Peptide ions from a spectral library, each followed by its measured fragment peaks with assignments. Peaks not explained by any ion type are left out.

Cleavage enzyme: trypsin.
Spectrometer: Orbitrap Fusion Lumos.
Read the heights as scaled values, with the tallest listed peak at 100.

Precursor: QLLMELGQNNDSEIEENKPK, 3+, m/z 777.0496
[
101.071[15] <a1>
104.053[16] <immonium M>
129.102[36] <y1-H2O>
147.112[11] <y1>
186.087[21] <int GQ>
214.155[100] <a2>
217.136[21] <int LM-CO>
224.139[29] <b2-H2O>
225.121[13] <b2-NH3>
226.155[17] <y2-H2O>
233.095[9] <int ME-CO>
242.149[52] <b2>
243.144[19] <int NK>
244.165[81] <y2>
245.131[18] <int LM>
261.090[51] <int ME>
299.171[10] <y5-H2O²⁺>
337.223[25] <b3-H2O>
338.206[72] <b3-NH3>
355.234[52] <b3>
372.259[17] <y3>
374.174[36] <int LME>
468.263[11] <b4-H2O>
469.248[18] <b4-NH3>
486.301[20] <y4>
597.303[62] <b5-H2O>
615.342[39] <y5>
710.388[28] <b6-H2O>
726.380[20] <y6-H2O>
744.389[83] <y6>
857.472[40] <y7>
857.913[24] <y15²⁺>
895.473[16] <b8-H2O>
913.440[9] <y16-H2O²⁺>
968.508[9] <y8-H2O>
986.513[28] <y8>
987.949[9] <y17²⁺>
1073.546[65] <y9>
1188.569[38] <y10>
1284.595[12] <y11-H2O>
1302.609[15] <y11>
1399.651[10] <y12-NH3>
1416.661[21] <y12>
1527.709[19] <y13-NH3>
1584.710[22] <y14-NH3>
1601.733[68] <y14>
2087.992[11] <y18>
]
Est. probability: 99%

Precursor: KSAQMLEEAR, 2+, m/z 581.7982
[
101.107[4] <a1>
175.119[18] <y1>
198.123[5] <b2-H2O>
199.108[10] <b2-NH3>
216.133[5] <b2>
246.155[22] <y2>
287.136[4] <int SAQ>
287.171[4] <b3>
375.196[7] <y3>
504.239[9] <y4>
617.324[22] <y5>
748.363[31] <y6>
859.396[7] <y7-NH3>
876.418[24] <y7>
947.460[54] <y8>
1016.484[7] <y9-H2O>
1017.467[6] <y9-NH3>
1034.491[100] <y9>
]
Est. probability: 99%

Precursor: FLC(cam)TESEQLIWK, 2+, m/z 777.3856
[
120.081[79] <immonium F>
129.102[7] <y1-H2O>
130.086[8] <y1-NH3>
133.043[45] <immonium C(cam)>
147.113[18] <y1>
159.091[11] <immonium W>
233.164[100] <a2>
234.090[13] <int C(cam)T-CO>
244.073[8] <int C(cam)T-H2O>
258.108[5] <int EQ>
261.159[32] <b2>
262.085[13] <int C(cam)T>
274.122[5] <int LC(cam)>
300.169[4] <int IW>
316.164[8] <y2-NH3>
333.191[65] <y2>
345.140[13] <int SEQ>
371.189[4] <int EQL>
373.116[8] <int C(cam)TE-H2O>
391.128[8] <int C(cam)TE>
421.188[16] <b3>
446.275[24] <y3>
458.223[18] <int SEQL>
474.180[5] <int ESEQ>
559.358[16] <y4>
687.415[12] <y5>
816.460[10] <y6>
903.491[34] <y7>
1014.519[6] <y8-H2O>
1032.535[30] <y8>
1133.581[42] <y9>
1275.603[5] <y10-H2O>
1293.610[34] <y10>
]
Est. probability: 99%

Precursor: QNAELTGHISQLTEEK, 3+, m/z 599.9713
[
102.055[20] <immonium E>
110.071[31] <immonium H>
129.102[74] <y1-H2O>
130.086[45] <y1-NH3>
147.113[96] <y1>
226.082[27] <b2-NH3>
258.144[35] <y2-H2O>
276.155[23] <y2>
296.135[21] <b3-H2O>
297.118[28] <b3-NH3>
506.245[33] <y4>
619.328[16] <y5>
696.326[22] <b7-H2O>
833.390[42] <b8-H2O>
834.417[100] <y7>
947.502[52] <y8>
1084.561[41] <y9>
1141.584[41] <y10>
1242.630[61] <y11>
1355.714[38] <y12>
1466.749[20] <y13-H2O>
1555.797[23] <y14>
]
Est. probability: 99%